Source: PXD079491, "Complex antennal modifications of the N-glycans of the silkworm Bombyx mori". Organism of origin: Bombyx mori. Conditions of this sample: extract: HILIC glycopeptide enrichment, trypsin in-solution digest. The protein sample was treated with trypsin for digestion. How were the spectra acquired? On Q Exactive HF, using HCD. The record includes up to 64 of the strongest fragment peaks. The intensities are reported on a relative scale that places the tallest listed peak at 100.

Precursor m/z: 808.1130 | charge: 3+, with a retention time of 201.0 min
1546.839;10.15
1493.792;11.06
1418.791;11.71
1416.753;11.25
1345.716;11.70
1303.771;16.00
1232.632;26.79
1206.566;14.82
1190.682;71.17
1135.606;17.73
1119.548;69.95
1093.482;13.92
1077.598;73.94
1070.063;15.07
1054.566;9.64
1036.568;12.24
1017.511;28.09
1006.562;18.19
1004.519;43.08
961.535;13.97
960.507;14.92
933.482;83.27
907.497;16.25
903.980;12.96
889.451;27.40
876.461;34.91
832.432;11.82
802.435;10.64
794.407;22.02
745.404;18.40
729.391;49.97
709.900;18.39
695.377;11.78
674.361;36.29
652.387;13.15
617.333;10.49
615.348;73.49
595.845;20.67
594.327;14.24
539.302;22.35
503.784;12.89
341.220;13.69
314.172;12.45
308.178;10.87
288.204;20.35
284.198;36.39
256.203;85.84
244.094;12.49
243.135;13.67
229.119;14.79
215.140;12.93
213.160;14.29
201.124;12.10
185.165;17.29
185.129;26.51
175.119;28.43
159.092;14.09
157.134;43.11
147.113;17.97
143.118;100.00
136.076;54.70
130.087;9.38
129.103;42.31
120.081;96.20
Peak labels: none made
Ranked matches: no confident match
Observed mass: 2421.317 Da